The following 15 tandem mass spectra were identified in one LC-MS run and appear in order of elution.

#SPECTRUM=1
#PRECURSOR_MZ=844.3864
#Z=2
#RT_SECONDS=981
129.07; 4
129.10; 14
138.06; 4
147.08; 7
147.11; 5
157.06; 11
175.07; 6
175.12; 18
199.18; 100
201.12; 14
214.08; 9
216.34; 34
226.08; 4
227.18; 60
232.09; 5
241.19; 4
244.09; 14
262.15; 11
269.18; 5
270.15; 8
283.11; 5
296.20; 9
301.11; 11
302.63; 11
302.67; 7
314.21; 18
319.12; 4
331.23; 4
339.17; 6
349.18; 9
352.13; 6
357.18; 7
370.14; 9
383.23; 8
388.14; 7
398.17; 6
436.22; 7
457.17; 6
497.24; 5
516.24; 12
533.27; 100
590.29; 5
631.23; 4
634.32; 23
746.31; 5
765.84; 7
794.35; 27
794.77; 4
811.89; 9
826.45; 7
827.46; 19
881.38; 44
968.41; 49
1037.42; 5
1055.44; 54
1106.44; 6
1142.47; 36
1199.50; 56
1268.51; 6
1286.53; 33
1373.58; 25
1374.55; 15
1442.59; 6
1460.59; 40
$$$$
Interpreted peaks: 175.12 (y1), 262.15 (y2), 349.18 (y3), 436.22 (y4), 533.27 (y5), 634.32 (y6), 794.35 (y7), 881.38 (y8), 968.41 (y9), 1055.44 (y10), 1142.47 (y11), 1199.50 (y12), 1286.53 (y13), 1373.58 (y14), 1460.59 (y15), 227.18 (b2), 314.21 (b3), 516.24 (y5-17), 1037.42 (y10-18), 1268.51 (y13-18), 1442.59 (y15-18), 296.20 (b3-18), 383.23 (b4-18), 199.18 (a2), 147.08 (SS-28 internal), 157.06 (SS-18 internal), 175.07 (SS internal), 201.12 (LS internal), 214.08 (SSG-18 internal), 232.09 (SSG internal)
Assignment: LLSSSGSSSSC[Carbamidomethyl]TPSSSR as its M+1 isotope (99%)
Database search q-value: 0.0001 | Protein match: Tyrosine-protein kinase (EmuJ_000570700, A0A068Y7Y8) | Protein positions: 457-473

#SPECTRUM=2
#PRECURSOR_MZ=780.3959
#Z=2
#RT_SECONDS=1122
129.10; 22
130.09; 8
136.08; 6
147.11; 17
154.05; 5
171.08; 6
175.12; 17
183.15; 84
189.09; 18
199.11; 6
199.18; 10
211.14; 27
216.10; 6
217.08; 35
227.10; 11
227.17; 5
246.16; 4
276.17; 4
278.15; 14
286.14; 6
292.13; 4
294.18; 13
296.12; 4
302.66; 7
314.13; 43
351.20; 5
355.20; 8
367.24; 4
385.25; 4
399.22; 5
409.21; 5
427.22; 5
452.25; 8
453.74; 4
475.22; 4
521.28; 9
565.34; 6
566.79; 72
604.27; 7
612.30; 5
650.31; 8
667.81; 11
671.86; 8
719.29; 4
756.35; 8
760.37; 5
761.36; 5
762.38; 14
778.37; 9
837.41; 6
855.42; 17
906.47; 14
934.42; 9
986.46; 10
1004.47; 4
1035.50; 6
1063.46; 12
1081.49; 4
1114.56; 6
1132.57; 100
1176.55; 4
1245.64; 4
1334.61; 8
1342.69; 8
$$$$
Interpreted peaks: 147.11 (y1), 278.15 (y2), 521.28 (y5), 650.31 (y6), 778.37 (y7), 906.47 (y8), 453.74 (y8^2), 1132.57 (y10), 566.79 (y10^2), 1245.64 (y11), 1342.69 (y12), 671.86 (y12^2), 217.08 (b2), 314.13 (b3), 427.22 (b4), 129.10 (y1-18), 130.09 (y1-17), 760.37 (y7-18), 1114.56 (y10-18), 296.12 (b3-18), 409.21 (b4-18), 189.09 (a2), 286.14 (a3), 399.22 (a4), 183.15 (PI-28 internal), 199.11 (EP-28 internal), 211.14 (PI internal), 227.10 (EP internal), 355.20 (PEK internal), 612.30 (PEKQE internal)
Assignment: SEPIPEKQEGSVMK as its M+1 isotope (99%)
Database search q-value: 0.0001 | Protein match: Protein disulfide-isomerase (EmuJ_001022300, A0A068YGS7) | Protein positions: 581-594

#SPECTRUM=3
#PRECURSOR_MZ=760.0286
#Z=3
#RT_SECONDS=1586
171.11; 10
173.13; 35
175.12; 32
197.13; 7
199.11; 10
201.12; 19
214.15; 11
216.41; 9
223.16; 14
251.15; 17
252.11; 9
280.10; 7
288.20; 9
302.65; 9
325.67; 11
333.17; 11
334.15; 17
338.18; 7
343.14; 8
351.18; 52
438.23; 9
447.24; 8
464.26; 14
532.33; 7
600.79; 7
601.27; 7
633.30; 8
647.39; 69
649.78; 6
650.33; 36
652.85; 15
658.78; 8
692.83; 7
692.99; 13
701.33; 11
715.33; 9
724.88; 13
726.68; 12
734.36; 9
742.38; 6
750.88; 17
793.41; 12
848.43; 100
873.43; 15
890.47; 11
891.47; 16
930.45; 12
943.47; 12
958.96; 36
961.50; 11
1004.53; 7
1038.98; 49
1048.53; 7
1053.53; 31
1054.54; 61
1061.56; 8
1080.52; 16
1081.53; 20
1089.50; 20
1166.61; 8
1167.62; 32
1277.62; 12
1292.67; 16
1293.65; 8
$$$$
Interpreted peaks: 175.12 (y1), 338.18 (y2), 650.33 (y5), 325.67 (y5^2), 848.43 (y7), 961.50 (y8), 1048.53 (y9), 1292.67 (y11), 724.88 (y12^2), 793.41 (y13^2), 873.43 (y14^2), 930.45 (y15^2), 958.96 (y16^2), 1038.98 (y17^2), 692.99 (y17^3), 1089.50 (y18^2), 726.68 (y18^3), 201.12 (b2), 658.78 (b11^2), 715.33 (b12^2), 633.30 (y5-17), 343.14 (b3-18), 649.78 (b11-18^2), 173.13 (a2), 171.11 (PT-28 internal), 199.11 (PT internal)
Assignment: VTC[Carbamidomethyl]GNC[Carbamidomethyl]HRPFSIPTPQSYR as its M+1 isotope (99%)
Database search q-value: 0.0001 | Protein match: Phosphatidylinositol-4,5-bisphosphate 4-phosphatase (EmuJ_000284000, A0A068XZ18) | Protein positions: 146-164

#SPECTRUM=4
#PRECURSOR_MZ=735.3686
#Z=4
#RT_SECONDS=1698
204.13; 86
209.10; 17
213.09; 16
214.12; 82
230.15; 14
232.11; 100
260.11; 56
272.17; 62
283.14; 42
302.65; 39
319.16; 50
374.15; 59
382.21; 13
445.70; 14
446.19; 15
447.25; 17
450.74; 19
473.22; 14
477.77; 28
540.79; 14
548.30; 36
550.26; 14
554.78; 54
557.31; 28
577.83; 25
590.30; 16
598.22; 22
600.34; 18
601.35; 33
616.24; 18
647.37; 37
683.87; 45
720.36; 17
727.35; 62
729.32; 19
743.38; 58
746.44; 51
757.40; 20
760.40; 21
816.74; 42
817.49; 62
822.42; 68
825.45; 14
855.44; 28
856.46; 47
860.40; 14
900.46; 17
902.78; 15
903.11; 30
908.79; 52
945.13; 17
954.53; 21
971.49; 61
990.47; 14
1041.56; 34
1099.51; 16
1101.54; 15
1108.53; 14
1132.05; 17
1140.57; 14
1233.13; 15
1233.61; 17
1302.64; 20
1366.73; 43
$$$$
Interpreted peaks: 204.13 (y2), 319.16 (y3), 447.25 (y4), 548.30 (y5), 647.37 (y6), 746.44 (y7), 817.49 (y8), 954.53 (y9), 477.77 (y9^2), 1041.56 (y10), 577.83 (y11^2), 1366.73 (y13), 683.87 (y13^2), 757.40 (y14^2), 760.40 (y21^3), 1233.13 (y22^2), 822.42 (y22^3), 855.44 (y23^3), 908.79 (y24^3), 214.12 (b2), 374.15 (b3), 473.22 (b4), 209.10 (HA internal), 213.09 (PD internal), 230.15 (TK internal), 232.11 (VC[Carbamidomethyl]-28 internal), 260.11 (VC[Carbamidomethyl] internal)
Assignment: NVC[Carbamidomethyl]VWGNHSNKQFPDLSHAVVTKDGK as its M+1 isotope (90%); or NVC[Carbamidomethyl]VWGN[Deamidated]HSNKQFPDLSHAVVTKDGK (5%)
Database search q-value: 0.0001 | Protein match: Malate dehydrogenase, cytoplasmic (EmuJ_000417100, A0A068Y451) | Protein positions: 180-205

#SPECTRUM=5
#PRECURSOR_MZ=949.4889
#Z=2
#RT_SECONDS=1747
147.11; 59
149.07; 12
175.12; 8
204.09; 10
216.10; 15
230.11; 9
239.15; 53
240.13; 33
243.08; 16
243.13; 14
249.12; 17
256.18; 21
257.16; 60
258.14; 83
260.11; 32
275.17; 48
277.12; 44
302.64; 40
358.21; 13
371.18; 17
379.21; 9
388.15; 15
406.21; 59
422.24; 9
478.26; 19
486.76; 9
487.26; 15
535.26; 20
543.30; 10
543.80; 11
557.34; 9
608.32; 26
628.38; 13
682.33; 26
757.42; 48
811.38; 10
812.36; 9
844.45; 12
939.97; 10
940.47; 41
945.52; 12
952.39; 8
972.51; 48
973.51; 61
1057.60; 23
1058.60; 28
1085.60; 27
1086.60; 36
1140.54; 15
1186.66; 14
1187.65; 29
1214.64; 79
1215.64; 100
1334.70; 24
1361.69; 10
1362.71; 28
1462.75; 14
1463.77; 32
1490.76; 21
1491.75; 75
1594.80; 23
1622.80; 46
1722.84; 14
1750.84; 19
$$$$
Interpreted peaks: 147.11 (y1), 275.17 (y2), 406.21 (y3), 535.26 (y4), 682.33 (y5), 811.38 (y6), 256.18 (b2), 557.34 (b5), 628.38 (b6), 757.42 (b7), 844.45 (b8), 972.51 (b9), 486.76 (b9^2), 1085.60 (b10), 543.30 (b10^2), 1214.64 (b11), 1490.76 (b13), 257.16 (y2-18), 258.14 (y2-17), 239.15 (b2-17), 1057.60 (a10), 939.97 (p-17^2), 216.10 (SQ internal), 243.13 (LE internal), 249.12 (EF-28 internal), 260.11 (MQ internal), 277.12 (EF internal), 487.26 (b9^2 13C), 543.80 (b10^2 13C), 940.47 (p-17^2 13C), 973.51 (b9 13C), 1058.60 (a10 13C), 1086.60 (b10 13C), 1215.64 (b11 13C)
Assignment: VRVTTAESQLEFEMQK as its M+2 isotope (99%)
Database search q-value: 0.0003 | Protein match: Antigen II/3 (elp, Q05768) | Protein positions: 12-27

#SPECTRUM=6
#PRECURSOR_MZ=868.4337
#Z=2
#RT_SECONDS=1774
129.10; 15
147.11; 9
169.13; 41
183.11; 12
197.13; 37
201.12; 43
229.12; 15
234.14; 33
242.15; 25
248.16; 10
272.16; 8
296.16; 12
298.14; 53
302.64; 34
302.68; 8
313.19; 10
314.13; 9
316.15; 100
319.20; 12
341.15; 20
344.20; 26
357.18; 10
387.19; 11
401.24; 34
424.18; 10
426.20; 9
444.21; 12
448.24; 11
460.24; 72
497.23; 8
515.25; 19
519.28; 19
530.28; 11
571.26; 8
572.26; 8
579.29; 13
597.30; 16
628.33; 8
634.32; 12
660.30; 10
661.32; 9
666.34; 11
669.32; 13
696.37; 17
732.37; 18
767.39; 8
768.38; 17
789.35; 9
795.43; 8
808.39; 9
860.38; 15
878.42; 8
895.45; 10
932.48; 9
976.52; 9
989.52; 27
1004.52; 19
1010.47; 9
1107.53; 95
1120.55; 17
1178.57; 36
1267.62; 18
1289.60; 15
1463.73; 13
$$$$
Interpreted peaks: 147.11 (y1), 248.16 (y2), 319.20 (y3), 448.24 (y4), 519.28 (y5), 666.34 (y6), 767.39 (y7), 895.45 (y8), 1010.47 (y9), 1107.53 (y10), 1178.57 (y11), 201.12 (b2), 316.15 (b3), 628.33 (b6), 129.10 (y1-18), 878.42 (y8-17), 497.23 (y9-17^2), 1289.60 (y12-17), 183.11 (b2-18), 298.14 (b3-18), 313.19 (IQA internal), 341.15 (PDQ internal), 357.18 (DIQ internal), 444.21 (SDIQ internal), 660.30 (PDQTFA internal)
Assignment: LSDIQAPDQTFAEATK as its M+1 isotope (99%)
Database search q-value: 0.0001 | Protein match: Cathepsin d lysosomal aspartyl protease (EmuJ_000970500, A0A068YB50) | Protein positions: 147-162

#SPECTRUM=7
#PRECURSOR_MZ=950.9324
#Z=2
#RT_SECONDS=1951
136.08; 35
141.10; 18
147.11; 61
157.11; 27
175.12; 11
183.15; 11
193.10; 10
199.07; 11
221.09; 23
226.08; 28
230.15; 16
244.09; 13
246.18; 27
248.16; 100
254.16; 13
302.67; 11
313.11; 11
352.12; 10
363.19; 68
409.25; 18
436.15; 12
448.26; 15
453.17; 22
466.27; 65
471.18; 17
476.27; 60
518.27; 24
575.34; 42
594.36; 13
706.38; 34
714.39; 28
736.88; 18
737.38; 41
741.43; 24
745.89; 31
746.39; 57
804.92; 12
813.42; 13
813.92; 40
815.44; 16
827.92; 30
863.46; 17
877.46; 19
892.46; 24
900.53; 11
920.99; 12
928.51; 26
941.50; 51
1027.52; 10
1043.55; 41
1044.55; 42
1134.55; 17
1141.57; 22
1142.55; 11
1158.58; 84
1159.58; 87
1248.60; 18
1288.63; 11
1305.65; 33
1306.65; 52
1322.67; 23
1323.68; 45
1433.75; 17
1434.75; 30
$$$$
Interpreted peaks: 147.11 (y1), 248.16 (y2), 363.19 (y3), 476.27 (y4), 575.34 (y5), 706.38 (y6), 892.46 (y7), 1134.55 (y9), 1248.60 (y10), 244.09 (b2), 230.15 (y2-18), 226.08 (b2-18), 313.11 (b3-18), 471.18 (b5-18), 136.08 (Imm-Y)
Assignment: ENSGTYNNQWMVIDTK as its M+1 isotope (99%)
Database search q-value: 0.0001 | Protein match: Phospholipase B-like (EmuJ_000220500, A0A087W0Z8) | Protein positions: 361-376

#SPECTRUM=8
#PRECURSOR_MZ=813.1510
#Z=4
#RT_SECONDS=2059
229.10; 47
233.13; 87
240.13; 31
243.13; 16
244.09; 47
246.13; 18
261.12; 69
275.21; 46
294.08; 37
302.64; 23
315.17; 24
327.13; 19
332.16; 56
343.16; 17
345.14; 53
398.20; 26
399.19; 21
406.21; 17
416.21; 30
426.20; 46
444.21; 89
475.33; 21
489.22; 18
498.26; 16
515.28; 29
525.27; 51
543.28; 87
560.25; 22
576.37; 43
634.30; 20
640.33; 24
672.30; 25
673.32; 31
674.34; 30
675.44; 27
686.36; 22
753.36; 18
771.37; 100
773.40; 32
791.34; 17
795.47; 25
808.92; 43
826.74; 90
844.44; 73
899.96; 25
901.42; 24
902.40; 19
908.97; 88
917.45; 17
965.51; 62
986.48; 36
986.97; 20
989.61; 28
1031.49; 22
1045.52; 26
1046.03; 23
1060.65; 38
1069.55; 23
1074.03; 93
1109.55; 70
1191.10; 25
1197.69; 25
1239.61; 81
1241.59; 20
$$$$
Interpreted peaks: 275.21 (y2), 475.33 (y4), 576.37 (y5), 675.44 (y6), 989.61 (y9), 1060.65 (y10), 1197.69 (y11), 773.40 (y14^2), 808.92 (y15^2), 844.44 (y16^2), 908.97 (y17^2), 965.51 (y18^2), 1045.52 (y19^2), 1074.03 (y20^2), 1109.55 (y21^2), 1239.61 (y23^2), 826.74 (y23^3), 444.21 (b5), 543.28 (b6), 640.33 (b7), 771.37 (b8), 1031.49 (b10), 899.96 (y17-18^2), 240.13 (b3-18), 426.20 (b5-18), 525.27 (b6-18), 753.36 (b8-18), 416.21 (a5), 515.28 (a6), 229.10 (PM internal), 233.13 (PY-28 internal), 243.13 (LE internal), 244.09 (GAD internal), 261.12 (PY internal), 315.17 (SNI internal), 332.16 (PYA internal), 343.16 (GADV internal), 345.14 (TGAD internal), 489.22 (PMPY internal), 560.25 (PMPYA internal)
Assignment: VTGADVPMPYAGC[Carbamidomethyl]LEAAC[Carbamidomethyl]TSHASNIVTTVKK as its M+1 isotope (99%)
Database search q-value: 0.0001 | Protein match: Pyruvate dehydrogenase E1 component subunit beta (EmuJ_000956200, A0A068YHS6) | Protein positions: 324-354

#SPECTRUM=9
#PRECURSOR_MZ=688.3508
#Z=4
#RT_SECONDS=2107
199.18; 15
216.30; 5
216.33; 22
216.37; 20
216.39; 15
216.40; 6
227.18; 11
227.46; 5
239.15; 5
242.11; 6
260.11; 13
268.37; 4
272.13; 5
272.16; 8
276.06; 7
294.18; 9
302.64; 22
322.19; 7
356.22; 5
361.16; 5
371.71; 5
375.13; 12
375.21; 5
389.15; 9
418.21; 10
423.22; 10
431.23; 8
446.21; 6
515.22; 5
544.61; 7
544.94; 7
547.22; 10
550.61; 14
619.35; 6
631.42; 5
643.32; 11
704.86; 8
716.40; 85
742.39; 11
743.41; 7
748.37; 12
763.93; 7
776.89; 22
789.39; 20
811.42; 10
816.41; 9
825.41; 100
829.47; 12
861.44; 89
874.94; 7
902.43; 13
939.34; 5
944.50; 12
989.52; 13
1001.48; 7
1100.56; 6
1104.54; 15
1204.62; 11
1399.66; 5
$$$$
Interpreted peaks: 322.19 (y2), 861.44 (y7), 431.23 (y7^2), 989.52 (y8), 1204.62 (y10), 704.86 (y12^2), 748.37 (y13^2), 776.89 (y14^2), 825.41 (y15^2), 550.61 (y15^3), 874.94 (y16^2), 227.18 (b2), 356.22 (b3), 643.32 (b6), 742.39 (b7), 902.43 (b8), 1001.48 (b9), 1100.56 (b10), 816.41 (y15-18^2), 199.18 (a2), 242.11 (PGS internal), 260.11 (VC[Carbamidomethyl] internal), 446.21 (PGSGF internal)
Assignment: LLEETGVC[Carbamidomethyl]VVPGSGFSQKPGTFHFR as its M+1 isotope (99%)
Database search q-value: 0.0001 | Protein match: alanine transaminase (EmuJ_000475400, A0A068Y5S3) | Protein positions: 450-474

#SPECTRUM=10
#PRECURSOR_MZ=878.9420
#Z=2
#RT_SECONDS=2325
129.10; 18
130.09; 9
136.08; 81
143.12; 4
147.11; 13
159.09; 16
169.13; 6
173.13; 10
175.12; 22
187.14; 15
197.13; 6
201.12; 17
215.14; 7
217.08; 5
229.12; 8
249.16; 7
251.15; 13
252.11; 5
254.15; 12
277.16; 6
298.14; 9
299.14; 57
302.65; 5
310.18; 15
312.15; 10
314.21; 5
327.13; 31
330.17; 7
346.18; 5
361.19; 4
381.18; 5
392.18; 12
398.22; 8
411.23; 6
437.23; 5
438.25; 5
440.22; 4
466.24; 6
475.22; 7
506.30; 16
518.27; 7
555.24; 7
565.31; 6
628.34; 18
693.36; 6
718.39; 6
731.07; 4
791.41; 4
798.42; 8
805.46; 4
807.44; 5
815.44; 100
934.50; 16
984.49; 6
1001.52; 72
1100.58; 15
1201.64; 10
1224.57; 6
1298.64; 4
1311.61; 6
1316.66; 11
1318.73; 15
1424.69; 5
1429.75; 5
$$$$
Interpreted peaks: 175.12 (y1), 518.27 (y4), 718.39 (y6), 815.44 (y7), 1001.52 (y8), 1100.58 (y9), 1201.64 (y10), 1316.66 (y11), 1429.75 (y12), 327.13 (b2), 440.22 (b3), 555.24 (b4), 798.42 (y7-17), 984.49 (y8-17), 299.14 (a2), 173.13 (TV-28 internal), 201.12 (TV internal), 217.08 (DT internal), 229.12 (LD internal), 249.16 (YL-28 internal), 277.16 (YL internal), 312.15 (LDT-18 internal), 330.17 (LDT internal), 392.18 (YLD internal), 136.08 (Imm-Y), 159.09 (Imm-W)
Assignment: YYLDTVWPSINTQR as its M+1 isotope (99%)
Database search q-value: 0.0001 | Protein match: Endophilin B2 (EmuJ_000060900, A0A087VXH4) | Protein positions: 148-161

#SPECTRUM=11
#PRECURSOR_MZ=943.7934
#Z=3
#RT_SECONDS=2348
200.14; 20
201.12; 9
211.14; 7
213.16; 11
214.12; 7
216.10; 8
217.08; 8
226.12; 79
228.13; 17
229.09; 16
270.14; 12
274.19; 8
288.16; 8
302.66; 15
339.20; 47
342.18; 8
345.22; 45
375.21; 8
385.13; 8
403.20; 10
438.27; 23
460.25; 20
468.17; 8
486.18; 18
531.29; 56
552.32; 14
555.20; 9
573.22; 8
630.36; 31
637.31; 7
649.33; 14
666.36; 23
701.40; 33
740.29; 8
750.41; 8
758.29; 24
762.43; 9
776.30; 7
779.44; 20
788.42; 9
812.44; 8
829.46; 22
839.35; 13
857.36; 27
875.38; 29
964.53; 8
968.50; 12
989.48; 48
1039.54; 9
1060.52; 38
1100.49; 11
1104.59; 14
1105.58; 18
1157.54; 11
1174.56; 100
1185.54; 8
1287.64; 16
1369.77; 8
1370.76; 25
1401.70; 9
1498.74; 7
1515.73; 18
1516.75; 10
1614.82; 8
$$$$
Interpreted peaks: 274.19 (y2), 345.22 (y3), 460.25 (y4), 531.29 (y5), 630.36 (y6), 701.40 (y7), 829.46 (y8), 989.48 (y9), 1060.52 (y10), 1174.56 (y11), 1287.64 (y12), 1401.70 (y13), 1515.73 (y14), 1614.82 (y15), 776.30 (b8), 875.38 (b9), 1100.49 (b11), 812.44 (y8-17), 1157.54 (y11-17), 1498.74 (y14-17), 968.50 (y18-17^2), 385.13 (b4-18), 486.18 (b5-18), 573.22 (b6-18), 758.29 (b8-18), 857.36 (b9-18), 200.14 (NI-28 internal), 213.16 (IV internal), 214.12 (VN internal), 216.10 (SQ internal), 217.08 (TD internal), 226.12 (PQ internal), 228.13 (NI internal), 229.09 (NN internal), 339.20 (PQI internal), 342.18 (NNI internal), 438.27 (VPQI internal), 552.32 (PQIVN internal), 666.36 (PQIVNN internal)
Assignment: EGTDTSQGVPQIVNNINAC[Carbamidomethyl]QAVADAVR as its M+2 isotope (98%)
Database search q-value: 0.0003 | Protein match: T-complex protein 1 subunit eta (EmuJ_000576700, A0A068Y841) | Protein positions: 11-37

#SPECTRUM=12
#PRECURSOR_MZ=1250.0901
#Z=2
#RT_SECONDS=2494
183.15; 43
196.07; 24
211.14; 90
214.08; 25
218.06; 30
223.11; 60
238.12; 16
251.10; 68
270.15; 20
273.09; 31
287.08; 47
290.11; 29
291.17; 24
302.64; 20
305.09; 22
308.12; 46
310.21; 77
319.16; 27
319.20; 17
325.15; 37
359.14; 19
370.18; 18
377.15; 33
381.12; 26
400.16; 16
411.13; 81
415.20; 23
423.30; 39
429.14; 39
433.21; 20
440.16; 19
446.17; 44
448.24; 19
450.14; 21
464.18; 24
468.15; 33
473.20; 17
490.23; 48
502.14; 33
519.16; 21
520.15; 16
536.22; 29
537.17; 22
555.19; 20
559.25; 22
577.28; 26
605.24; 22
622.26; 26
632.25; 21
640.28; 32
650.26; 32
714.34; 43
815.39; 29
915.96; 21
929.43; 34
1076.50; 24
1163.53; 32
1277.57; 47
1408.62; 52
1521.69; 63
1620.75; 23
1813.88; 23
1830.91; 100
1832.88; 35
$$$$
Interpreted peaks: 319.20 (y3), 448.24 (y4), 577.28 (y5), 714.34 (y6), 815.39 (y7), 929.43 (y8), 1076.50 (y9), 1163.53 (y10), 1277.57 (y11), 1408.62 (y12), 1521.69 (y13), 1620.75 (y14), 1830.91 (y16), 915.96 (y16^2), 251.10 (b2), 308.12 (b3), 468.15 (b4), 555.19 (b5), 1813.88 (y16-17), 290.11 (b3-18), 450.14 (b4-18), 537.17 (b5-18), 650.26 (b6-18), 223.11 (a2), 440.16 (a4), 183.15 (IP-28 internal), 211.14 (IP internal), 218.06 (GC[Carbamidomethyl] internal), 287.08 (GC[Carbamidomethyl]S-18 internal), 305.09 (GC[Carbamidomethyl]S internal), 310.21 (PLV internal), 381.12 (YGC[Carbamidomethyl] internal), 423.30 (IPLV internal)
Assignment: SYGC[Carbamidomethyl]SIPLVLMNSFNTHEETAK as its M+1 isotope (99%)
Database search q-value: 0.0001 | Protein match: UTP--glucose-1-phosphate uridylyltransferase (EmuJ_000843500, A0A068Y7S5) | Protein positions: 138-159

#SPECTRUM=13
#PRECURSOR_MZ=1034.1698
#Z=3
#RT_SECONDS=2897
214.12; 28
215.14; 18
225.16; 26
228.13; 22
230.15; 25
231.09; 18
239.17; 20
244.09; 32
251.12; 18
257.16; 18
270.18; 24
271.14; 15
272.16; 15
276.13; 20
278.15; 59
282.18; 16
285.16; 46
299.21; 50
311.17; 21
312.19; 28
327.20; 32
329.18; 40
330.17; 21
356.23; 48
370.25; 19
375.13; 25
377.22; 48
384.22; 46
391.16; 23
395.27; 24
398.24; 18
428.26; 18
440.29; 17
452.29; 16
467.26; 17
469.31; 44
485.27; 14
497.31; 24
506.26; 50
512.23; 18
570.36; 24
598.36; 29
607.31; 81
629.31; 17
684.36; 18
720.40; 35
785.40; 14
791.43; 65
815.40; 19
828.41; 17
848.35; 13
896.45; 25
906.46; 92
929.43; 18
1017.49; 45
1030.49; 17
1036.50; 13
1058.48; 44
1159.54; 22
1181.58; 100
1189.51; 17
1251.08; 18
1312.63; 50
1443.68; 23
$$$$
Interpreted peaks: 278.15 (y2), 377.22 (y3), 506.26 (y4), 607.31 (y5), 720.40 (y6), 791.43 (y7), 906.46 (y8), 1181.58 (y10), 1312.63 (y11), 1443.68 (y12), 1251.08 (y21^2), 270.18 (b3), 327.20 (b4), 384.22 (b5), 497.31 (b6), 598.36 (b7), 828.41 (b16^2), 1017.49 (y9-17), 299.21 (a4), 356.23 (a5), 469.31 (a6), 570.36 (a7), 214.12 (VGG internal), 215.14 (IT internal), 228.13 (GGI internal), 230.15 (TK internal), 244.09 (NE internal), 272.16 (GIT internal), 276.13 (FQ internal), 312.19 (ITP internal), 329.18 (GGIT internal), 330.17 (TEV internal), 375.13 (MNE internal), 391.16 (FQD internal), 684.36 (PITKED internal)
Assignment: GIVGGITPITKEDMNEMMFQDALTEVMK as its M+2 isotope (99%)
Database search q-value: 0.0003 | Protein match: Proteinase inhibitor I25 cystatin (EmuJ_000849600, A0A068Y8P6) | Protein positions: 33-60

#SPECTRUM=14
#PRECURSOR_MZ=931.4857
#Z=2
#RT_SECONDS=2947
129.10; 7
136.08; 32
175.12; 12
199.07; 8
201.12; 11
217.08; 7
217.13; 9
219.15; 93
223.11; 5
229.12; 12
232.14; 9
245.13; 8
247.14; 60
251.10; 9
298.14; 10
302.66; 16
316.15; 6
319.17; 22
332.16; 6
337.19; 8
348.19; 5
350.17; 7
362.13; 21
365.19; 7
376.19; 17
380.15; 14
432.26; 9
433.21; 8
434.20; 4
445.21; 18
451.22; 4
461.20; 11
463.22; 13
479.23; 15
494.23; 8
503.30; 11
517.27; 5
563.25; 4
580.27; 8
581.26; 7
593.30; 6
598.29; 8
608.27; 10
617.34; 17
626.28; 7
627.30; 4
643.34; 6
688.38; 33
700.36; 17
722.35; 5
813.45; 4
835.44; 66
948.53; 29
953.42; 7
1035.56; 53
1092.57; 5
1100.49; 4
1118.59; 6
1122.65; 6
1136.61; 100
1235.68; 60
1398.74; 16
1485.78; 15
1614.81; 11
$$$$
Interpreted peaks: 175.12 (y1), 232.14 (y2), 319.17 (y3), 432.26 (y4), 503.30 (y5), 617.34 (y6), 688.38 (y7), 835.44 (y8), 948.53 (y9), 1035.56 (y10), 1136.61 (y11), 1235.68 (y12), 1398.74 (y13), 1485.78 (y14), 1614.81 (y15), 247.14 (b2), 376.19 (b3), 463.22 (b4), 626.28 (b5), 1118.59 (y11-18), 445.21 (b4-18), 608.27 (b5-18), 219.15 (a2), 348.19 (a3), 598.29 (a5), 199.07 (ES-18 internal), 201.12 (VT internal), 217.08 (ES internal), 223.11 (SY-28 internal), 229.12 (VE internal), 251.10 (SY internal), 298.14 (VES-18 internal), 316.15 (VES internal), 332.16 (SYV-18 internal), 350.17 (SYV internal), 451.22 (SYVT internal), 136.08 (Imm-Y)
Assignment: FVESYVTSLFANALSGR as its M+1 isotope (90%)
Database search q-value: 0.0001 | Protein match: Large ribosomal subunit protein P1 (EmuJ_001195100, A0A068XUG9) | Protein positions: 39-55

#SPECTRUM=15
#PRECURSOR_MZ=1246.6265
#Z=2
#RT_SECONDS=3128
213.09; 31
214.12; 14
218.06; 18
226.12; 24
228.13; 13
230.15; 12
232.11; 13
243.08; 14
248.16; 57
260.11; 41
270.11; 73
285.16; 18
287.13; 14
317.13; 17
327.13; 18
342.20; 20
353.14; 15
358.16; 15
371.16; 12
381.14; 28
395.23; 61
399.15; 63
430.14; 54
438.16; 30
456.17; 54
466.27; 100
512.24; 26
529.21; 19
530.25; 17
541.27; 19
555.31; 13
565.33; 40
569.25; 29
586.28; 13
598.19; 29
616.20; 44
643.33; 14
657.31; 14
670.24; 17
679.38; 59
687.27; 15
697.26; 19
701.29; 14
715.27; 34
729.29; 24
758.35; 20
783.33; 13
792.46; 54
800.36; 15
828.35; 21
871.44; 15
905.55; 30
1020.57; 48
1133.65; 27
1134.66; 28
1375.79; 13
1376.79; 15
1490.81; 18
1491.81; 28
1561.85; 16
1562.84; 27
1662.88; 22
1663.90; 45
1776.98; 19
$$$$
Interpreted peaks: 248.16 (y2), 395.23 (y3), 466.27 (y4), 565.33 (y5), 679.38 (y6), 792.46 (y7), 905.55 (y8), 1020.57 (y9), 1133.65 (y10), 1375.79 (y12), 1490.81 (y13), 1561.85 (y14), 1662.88 (y15), 260.11 (b2), 317.13 (b3), 529.21 (b5), 715.27 (b7), 828.35 (b8), 230.15 (y2-18), 697.26 (b7-18), 232.11 (a2), 800.36 (a8), 213.09 (PD internal), 214.12 (NV internal), 218.06 (C[Carbamidomethyl]G internal), 228.13 (LN internal), 270.11 (GPD internal), 285.16 (NVA internal), 327.13 (GPDG internal), 342.20 (LID internal), 358.16 (DEL internal), 399.15 (PDGE internal), 430.14 (C[Carbamidomethyl]GPD internal), 512.24 (PDGEI internal), 1134.66 (y10 13C), 1376.79 (y12 13C), 1491.81 (y13 13C), 1562.84 (y14 13C)
Assignment: VC[Carbamidomethyl]GPDGEITADELIDILNVAFTK as its M+2 isotope (99%)
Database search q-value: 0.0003 | Protein match: Calpain A (EmuJ_000911200, A0A068Y9K5) | Protein positions: 610-632

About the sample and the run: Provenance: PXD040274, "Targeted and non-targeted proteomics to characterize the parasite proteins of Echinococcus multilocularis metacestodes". Species sampled: Echinococcus multilocularis. Sample details: material: metacestode vesicle tissue; method: nanoLC C18, Q Exactive, data-dependent label-free. The protease used was trypsin. Fragmentation = HCD.